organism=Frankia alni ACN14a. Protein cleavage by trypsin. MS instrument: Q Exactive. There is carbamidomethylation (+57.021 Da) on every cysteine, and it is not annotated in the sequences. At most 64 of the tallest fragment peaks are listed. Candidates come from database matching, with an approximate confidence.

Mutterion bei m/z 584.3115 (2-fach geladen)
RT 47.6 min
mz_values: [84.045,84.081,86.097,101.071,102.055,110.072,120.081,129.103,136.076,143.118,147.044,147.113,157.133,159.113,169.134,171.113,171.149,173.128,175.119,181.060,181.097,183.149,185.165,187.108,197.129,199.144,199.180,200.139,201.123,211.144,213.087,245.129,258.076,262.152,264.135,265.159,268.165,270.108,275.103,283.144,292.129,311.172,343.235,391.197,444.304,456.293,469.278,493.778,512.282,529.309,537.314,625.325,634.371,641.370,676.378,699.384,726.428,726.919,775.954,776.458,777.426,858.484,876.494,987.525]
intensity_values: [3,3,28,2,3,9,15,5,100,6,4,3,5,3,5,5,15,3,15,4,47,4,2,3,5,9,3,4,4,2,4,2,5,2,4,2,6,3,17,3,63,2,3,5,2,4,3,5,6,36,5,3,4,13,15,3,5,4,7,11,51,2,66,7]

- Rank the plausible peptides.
  YQVTFPGISR
Conf.: near certain

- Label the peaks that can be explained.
  175.119 is y1 | 262.152 is y2 | 529.309 is y5 | 265.159 is y5++ | 676.378 is y6 | 777.426 is y7 | 876.494 is y8 | 292.129 is b2 | 391.197 is b3 | 512.282 is y5-NH3 | 858.484 is y8-H2O | 987.525 is y9-NH3 | 493.778 is y9-H2O++ | 275.103 is b2-NH3 | 264.135 is a2 | 143.118 is int(GI-CO) | 171.113 is int(GI) | 173.128 is int(VT-CO) | 201.123 is int(VT) | 245.129 is int(FP) | 268.165 is int(PGI) | 84.045 is Imm-Q-NH3 | 86.097 is Imm-L/I | 101.071 is Imm-Q | 120.081 is Imm-F | 136.076 is Imm-Y

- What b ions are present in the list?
  b2 and b3.